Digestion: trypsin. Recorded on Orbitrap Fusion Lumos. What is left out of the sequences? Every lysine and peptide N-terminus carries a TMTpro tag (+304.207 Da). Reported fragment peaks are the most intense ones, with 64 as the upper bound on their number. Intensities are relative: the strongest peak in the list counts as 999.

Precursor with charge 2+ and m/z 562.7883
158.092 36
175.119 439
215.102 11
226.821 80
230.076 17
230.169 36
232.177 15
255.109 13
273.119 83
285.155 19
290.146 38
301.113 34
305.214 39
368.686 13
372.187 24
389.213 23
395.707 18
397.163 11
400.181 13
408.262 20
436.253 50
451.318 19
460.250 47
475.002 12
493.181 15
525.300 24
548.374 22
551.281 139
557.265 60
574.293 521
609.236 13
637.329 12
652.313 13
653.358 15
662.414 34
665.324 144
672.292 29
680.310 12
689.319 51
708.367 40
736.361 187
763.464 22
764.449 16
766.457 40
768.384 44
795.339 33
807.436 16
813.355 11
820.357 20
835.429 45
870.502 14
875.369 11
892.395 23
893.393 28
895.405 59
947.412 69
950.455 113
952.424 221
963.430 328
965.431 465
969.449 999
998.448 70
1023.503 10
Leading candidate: MDNAVDR, probability 0.99
Calculated monoisotopic mass: 1123.5616 Da; Observed mass: 1123.562 Da
Marked peaks: y5 at 574.293, y1 at 175.119, b4 at 736.361, b3 at 665.324, b2 at 551.281, b6 at 950.455, y2-NH3 at 273.119, y5-NH3 at 557.265, y6 at 689.319, b1 at 436.253, y4 at 460.250, b5 at 835.429, a4 at 708.367, cleaved tag at 305.214, y2 at 290.146, y1-NH3 at 158.092, internal DNA at 301.113, y6-NH3 at 672.292, y3-NH3 at 372.187, y3 at 389.213, a1 at 408.262, internal NAV at 285.155, internal DN at 230.076, a5 at 807.436, internal DNAV at 400.181, a3 at 637.329, internal VD at 215.102